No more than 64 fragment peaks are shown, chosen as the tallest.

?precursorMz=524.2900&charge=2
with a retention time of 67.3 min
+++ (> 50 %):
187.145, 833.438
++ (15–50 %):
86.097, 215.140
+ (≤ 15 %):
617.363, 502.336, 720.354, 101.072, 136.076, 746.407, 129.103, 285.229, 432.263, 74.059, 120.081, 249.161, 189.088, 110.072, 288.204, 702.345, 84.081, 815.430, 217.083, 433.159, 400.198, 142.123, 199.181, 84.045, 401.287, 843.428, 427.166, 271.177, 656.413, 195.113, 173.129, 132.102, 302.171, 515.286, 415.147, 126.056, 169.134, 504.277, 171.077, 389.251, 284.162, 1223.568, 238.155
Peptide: TLSEDTIRL (confidence 0.99)
Modified residues: none
Formula: C44H78N12O17
Explained intensity: 76%
Bonds covered: 7 of 8
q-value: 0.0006
Observed mass: 1046.565 Da
Residues the ladder does not order: T1-L2
Assigned peaks:
m/z 74.059: a1+
m/z 84.045: imm(E-H2O)
m/z 86.097: imm(L/I)
m/z 132.102: y1+
m/z 187.145: a2+
m/z 189.088: int. SE-CO
m/z 215.140: b2+
m/z 217.083: int. SE
m/z 271.177: y2-NH3+
m/z 284.162: b3-H2O+
m/z 288.204: y2+
m/z 302.171: b3+
m/z 401.287: y3+
m/z 433.159: int. SEDT
m/z 502.336: y4+
m/z 515.286: precursor-H2O++
m/z 617.363: y5+
m/z 746.407: y6+
m/z 815.430: y7-H2O+
m/z 833.438: y7+

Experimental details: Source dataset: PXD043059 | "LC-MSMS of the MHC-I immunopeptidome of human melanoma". Species sampled: Homo sapiens. Recorded for this sample: extract: MHC class I immunoprecipitated peptides. No protease digestion was performed before the peptides were measured. Run on orbitrap.